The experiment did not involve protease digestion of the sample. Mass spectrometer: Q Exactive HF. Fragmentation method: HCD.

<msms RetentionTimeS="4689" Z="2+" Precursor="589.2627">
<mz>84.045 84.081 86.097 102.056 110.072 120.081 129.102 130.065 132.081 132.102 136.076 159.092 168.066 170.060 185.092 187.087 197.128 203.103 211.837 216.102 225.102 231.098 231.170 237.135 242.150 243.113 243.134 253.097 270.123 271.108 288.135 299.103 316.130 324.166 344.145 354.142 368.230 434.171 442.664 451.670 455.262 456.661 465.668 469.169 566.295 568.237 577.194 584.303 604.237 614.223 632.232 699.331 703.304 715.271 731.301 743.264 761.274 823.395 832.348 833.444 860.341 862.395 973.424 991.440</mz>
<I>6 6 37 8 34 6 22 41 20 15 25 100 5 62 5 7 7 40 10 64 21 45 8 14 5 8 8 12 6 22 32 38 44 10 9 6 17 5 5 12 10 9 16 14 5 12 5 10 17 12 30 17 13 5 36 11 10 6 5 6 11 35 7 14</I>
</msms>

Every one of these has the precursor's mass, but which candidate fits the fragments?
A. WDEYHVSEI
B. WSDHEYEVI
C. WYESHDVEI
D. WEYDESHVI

D, which is WEYDESHVI. Match counts for b and y ions: 3 for A, 3 for B, 3 for C and 9 for D.

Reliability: secure, 99%
Fragment ions:
| m/z | ion |
|---|---|
| 84.045 | imm E-H2O |
| 86.097 | imm L/I |
| 102.056 | imm E |
| 110.072 | imm H |
| 132.102 | y1 |
| 136.076 | imm Y |
| 159.092 | imm W |
| 231.170 | y2 |
| 288.135 | a2 |
| 316.130 | b2 |
| 324.166 | int(SHV) |
| 354.142 | int(ESH) |
| 368.230 | y3 |
| 455.262 | y4 |
| 469.169 | int(DESH) |
| 566.295 | y5-H2O |
| 584.303 | y5 |
| 699.331 | y6 |
| 862.395 | y7 |
| 973.424 | y8-H2O |
| 991.440 | y8 |